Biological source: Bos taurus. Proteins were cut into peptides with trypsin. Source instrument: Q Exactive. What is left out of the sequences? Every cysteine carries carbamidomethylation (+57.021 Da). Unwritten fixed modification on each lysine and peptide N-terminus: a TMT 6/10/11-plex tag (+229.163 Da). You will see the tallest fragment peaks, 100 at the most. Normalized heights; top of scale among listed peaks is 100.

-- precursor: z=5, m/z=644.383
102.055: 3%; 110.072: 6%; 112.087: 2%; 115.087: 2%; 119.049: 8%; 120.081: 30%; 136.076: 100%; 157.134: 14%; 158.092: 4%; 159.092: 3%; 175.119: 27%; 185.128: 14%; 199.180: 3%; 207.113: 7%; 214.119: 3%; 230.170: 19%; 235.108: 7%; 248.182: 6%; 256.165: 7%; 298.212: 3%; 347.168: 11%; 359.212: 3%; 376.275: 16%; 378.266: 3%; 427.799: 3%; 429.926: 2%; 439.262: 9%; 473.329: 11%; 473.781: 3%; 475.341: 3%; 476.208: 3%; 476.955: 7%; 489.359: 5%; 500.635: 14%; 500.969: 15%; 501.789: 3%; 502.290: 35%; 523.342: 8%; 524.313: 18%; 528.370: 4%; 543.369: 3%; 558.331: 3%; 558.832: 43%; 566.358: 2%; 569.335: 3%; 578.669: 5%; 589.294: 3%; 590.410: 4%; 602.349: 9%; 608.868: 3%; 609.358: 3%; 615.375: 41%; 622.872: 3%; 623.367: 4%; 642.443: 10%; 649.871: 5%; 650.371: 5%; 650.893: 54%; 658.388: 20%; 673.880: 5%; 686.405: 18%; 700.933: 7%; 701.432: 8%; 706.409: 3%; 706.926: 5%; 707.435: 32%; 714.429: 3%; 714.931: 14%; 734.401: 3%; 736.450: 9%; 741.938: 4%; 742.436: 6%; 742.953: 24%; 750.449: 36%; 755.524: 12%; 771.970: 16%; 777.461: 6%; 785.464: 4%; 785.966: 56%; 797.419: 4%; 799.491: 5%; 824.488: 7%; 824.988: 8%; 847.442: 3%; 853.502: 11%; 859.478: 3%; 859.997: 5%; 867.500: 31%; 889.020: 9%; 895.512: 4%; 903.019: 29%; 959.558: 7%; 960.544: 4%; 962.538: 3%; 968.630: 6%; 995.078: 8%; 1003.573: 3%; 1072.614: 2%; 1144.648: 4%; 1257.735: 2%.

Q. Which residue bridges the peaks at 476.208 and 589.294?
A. They sit 113.086 apart, and that matches leucine or isoleucine (L/I) (residue mass 113.084).

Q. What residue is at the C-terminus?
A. Arginine, written R.

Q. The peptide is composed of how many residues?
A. 25 residues.

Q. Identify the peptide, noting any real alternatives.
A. ELRRPYTVAIAAYALALLGKLEGDR
Match probability: 0.99

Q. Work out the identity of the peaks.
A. 175.119 is y1 | 347.168 is y3 | 476.208 is y4 | 589.294 is y5 | 473.781 is y6^2 | 1003.573 is y7 | 502.290 is y7^2 | 558.832 is y8^2 | 615.375 is y9^2 | 650.893 is y10^2 | 707.435 is y11^2 | 742.953 is y12^2 | 824.488 is y13^2 | 859.997 is y14^2 | 359.212 is b1 | 622.872 is b8^2 | 658.388 is b9^2 | 439.262 is b9^3 | 714.931 is b10^2 | 476.955 is b10^3 | 750.449 is b11^2 | 500.635 is b11^3 | 785.966 is b12^2 | 524.313 is b12^3 | 867.500 is b13^2 | 578.669 is b13^3 | 903.019 is b14^2 | 602.349 is b14^3 | 959.558 is b15^2 | 995.078 is b16^2 | 158.092 is y1-NH3 | 649.871 is b9-NH3^2 | 741.938 is b11-NH3^2 | 777.461 is b12-NH3^2 | 157.134 is AI-CO internal | 185.128 is AI internal | 207.113 is AY-CO internal | 235.108 is AY internal | 256.165 is AIA internal | 298.212 is LAL internal | 523.342 is LRRP internal | 528.370 is LGK internal | 102.055 is imm E | 112.087 is imm R-NH3 | 136.076 is imm Y | 230.170 is tag ion | 500.969 is b11^3 isotope | 650.371 is b9-NH3^2 isotope | 742.436 is b11-NH3^2 isotope | 824.988 is y13^2 isotope

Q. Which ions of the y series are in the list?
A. y1, y3, y4, y5, y6, y7, y8, y9, y10, y11, y12, y13 and y14.

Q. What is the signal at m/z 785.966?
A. The ion b12^2 gives the peak at m/z 785.966; it corresponds to the first 12 residues (ELRRPYTVAIAA), charge 2+.

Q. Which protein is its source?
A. Complement C3 (C3, Q2UVX4), residues 1181 to 1205 (shared; other genes: 1).

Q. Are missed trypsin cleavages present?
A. 2 (after R3 and K20).